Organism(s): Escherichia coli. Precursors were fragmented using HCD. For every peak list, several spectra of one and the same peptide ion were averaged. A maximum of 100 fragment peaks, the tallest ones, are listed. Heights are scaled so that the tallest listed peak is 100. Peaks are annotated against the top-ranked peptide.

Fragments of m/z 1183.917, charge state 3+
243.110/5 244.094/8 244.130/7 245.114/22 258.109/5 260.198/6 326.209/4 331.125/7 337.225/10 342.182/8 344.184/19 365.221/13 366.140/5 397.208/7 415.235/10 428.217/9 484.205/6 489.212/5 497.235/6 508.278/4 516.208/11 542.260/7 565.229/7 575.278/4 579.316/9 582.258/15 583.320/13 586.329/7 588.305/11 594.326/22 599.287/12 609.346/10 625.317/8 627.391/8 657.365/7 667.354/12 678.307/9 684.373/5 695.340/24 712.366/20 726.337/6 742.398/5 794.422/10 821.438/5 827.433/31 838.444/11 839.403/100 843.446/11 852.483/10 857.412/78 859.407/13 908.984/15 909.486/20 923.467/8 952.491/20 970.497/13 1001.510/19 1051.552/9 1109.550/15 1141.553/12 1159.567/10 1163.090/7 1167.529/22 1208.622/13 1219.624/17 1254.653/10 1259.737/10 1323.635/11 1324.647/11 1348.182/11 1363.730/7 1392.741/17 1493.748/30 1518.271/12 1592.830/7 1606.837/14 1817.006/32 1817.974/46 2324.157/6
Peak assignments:
y12: 1493.748
y15^2+i: 909.486
y8: 1109.550
y15^2: 908.984
y13: 1606.837
y9: 1208.622
int. PLMGEA: 599.287
b5: 516.208
y10+i: 1324.647
y10: 1323.635
int. GFPI: 415.235
y6: 794.422
int. PLM: 342.182
y7: 923.467
y5: 657.365
y4: 586.329
int. QDS: 331.125
y2: 260.198
b24-18: 2324.157
b7: 726.337
int. GEA: 258.109
Sequence: ANQDSPLMGEAISGASGFPILGLDVWEHAYYLK (prob. 0.90)
PTMs: none
Chemical formula: C162H241N39O49S
Monoisotopic mass: 3548.7286 Da
Matched intensity: 21%
Order not shown by the fragments: A1-S5, P6-L7, M8-F18, P19-I20, G22-L23, L32-K33